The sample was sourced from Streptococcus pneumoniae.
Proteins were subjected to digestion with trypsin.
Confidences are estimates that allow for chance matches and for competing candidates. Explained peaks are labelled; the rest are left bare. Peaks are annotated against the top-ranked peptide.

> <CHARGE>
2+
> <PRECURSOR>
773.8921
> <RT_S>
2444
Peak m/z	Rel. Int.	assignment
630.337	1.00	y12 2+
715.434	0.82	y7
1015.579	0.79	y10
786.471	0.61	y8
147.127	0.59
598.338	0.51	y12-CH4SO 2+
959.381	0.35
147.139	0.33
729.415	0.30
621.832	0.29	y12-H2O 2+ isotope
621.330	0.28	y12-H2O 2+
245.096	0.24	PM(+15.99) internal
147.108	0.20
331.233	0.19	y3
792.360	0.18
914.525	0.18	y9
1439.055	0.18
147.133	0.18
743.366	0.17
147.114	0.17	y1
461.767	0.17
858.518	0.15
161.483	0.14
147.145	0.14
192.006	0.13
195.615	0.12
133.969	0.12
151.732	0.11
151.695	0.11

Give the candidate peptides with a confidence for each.
ATDPM(+15.99)TQAPSTVALK (0.99)

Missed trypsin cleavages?
Missed sites: 0.